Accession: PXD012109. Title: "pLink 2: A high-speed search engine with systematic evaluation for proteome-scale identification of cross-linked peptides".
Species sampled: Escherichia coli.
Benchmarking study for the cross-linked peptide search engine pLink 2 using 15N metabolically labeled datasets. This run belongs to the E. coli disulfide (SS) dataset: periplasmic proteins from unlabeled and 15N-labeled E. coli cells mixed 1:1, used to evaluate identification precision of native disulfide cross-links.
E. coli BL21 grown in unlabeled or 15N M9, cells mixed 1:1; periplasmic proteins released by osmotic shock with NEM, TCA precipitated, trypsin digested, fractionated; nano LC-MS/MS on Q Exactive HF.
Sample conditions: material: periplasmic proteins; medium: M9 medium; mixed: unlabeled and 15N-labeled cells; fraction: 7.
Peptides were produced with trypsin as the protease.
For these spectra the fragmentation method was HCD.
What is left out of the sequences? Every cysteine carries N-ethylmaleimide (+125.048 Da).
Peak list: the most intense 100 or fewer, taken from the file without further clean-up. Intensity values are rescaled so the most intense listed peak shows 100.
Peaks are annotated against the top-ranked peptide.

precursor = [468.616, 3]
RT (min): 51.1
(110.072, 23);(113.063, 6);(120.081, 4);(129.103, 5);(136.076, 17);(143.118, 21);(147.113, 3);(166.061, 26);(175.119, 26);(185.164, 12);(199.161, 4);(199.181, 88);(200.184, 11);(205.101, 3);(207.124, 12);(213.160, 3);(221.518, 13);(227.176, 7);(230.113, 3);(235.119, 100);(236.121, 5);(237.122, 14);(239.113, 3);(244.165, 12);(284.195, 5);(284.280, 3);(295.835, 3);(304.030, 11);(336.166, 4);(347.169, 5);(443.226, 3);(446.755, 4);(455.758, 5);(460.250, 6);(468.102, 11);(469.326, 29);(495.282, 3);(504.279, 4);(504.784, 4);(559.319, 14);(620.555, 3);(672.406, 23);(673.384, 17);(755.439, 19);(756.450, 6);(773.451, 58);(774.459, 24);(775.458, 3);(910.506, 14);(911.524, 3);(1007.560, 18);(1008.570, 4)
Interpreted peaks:
| m/z | ion |
|---|---|
| 110.072 | imm H |
| 175.119 | y1 |
| 185.164 | internal-IV-28 |
| 199.181 | a2 |
| 200.184 | a2 iso1 |
| 207.124 | internal-PH-28 |
| 213.160 | internal-IV |
| 227.176 | b2 |
| 235.119 | internal-PH |
| 236.121 | internal-PH iso1 |
| 239.113 | internal-HT |
| 284.195 | b3 |
| 336.166 | internal-PHT |
| 347.169 | y3 |
| 443.226 | y4-17 |
| 446.755 | y8-18(2+) |
| 455.758 | y8(2+) |
| 460.250 | y4 |
| 495.282 | y9-18(2+) |
| 504.279 | y9(2+) |
| 504.784 | y9(2+) iso1 |
| 559.319 | y5 |
| 672.406 | y6 |
| 755.439 | y7-18 |
| 773.451 | y7 |
| 774.459 | y7 iso1 |
| 775.458 | y7 iso2 |
| 910.506 | y8 |
| 1007.560 | y9 |
| 1008.570 | y9 iso1 |
Hits: {"LIGIPHTIVLGDR": 0.99}
Chemical formula: C64H110N18O17 | Calculated mass: 1402.8296 Da | Bond coverage: 10 of 12 | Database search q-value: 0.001 | Species: Escherichia coli | Precursor neutral mass: 1402.826 Da | Order not shown by the fragments: G11-D12